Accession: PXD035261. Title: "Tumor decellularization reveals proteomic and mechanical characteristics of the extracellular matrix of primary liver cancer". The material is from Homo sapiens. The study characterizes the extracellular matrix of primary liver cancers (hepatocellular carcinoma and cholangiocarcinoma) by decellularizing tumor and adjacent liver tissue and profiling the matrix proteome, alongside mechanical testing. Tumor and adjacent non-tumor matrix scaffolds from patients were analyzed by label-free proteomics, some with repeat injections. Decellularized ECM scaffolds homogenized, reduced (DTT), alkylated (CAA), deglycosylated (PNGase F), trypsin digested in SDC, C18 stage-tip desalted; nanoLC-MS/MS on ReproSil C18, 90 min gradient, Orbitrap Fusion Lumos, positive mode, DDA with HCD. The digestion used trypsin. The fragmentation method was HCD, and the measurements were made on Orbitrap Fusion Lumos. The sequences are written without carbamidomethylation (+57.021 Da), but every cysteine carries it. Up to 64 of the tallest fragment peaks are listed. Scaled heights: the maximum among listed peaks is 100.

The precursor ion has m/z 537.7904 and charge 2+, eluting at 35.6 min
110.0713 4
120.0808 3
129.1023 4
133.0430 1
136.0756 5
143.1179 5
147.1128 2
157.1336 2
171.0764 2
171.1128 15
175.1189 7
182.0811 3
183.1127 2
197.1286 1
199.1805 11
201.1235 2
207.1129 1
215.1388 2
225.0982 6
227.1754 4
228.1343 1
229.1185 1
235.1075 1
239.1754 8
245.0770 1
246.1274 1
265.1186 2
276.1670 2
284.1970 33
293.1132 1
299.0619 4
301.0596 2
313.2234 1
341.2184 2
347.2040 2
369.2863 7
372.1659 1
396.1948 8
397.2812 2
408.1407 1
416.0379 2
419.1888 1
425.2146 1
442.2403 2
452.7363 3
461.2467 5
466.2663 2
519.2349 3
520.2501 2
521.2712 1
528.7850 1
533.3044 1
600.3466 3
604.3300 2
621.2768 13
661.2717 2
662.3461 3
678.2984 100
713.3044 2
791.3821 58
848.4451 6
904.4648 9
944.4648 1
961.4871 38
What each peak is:
y6: 678.2984
y7: 791.3821
y9: 961.4871
b3: 284.1970
b2: 171.1128
y5: 621.2768
internal LL-CO: 199.1805
y8: 904.4648
y7²⁺: 396.1948
y1: 175.1189
a4: 369.2863
y4: 461.2467
a2: 143.1179
internal LL: 227.1754
y8²⁺: 452.7363
y2: 276.1670
y3: 347.2040
internal GLLG: 341.2184
y6-NH3: 661.2717
b4: 397.2812
precursor-H2O²⁺: 528.7850
imm(C(cam)): 133.0430
y9-NH3: 944.4648
Candidates:
1. IGLLGCNATR (99%)
Modifications: only the fixed ones; Formula: C44H79N15O14S; Monoisotopic mass: 1073.5652 Da; Precursor mass error: +1.0 ppm; Matched intensity: 77%; Bond coverage: 9 of 9; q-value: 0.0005; Organism: Homo sapiens; Measured neutral mass: 1073.566 Da; Order not fixed by the main ion series: none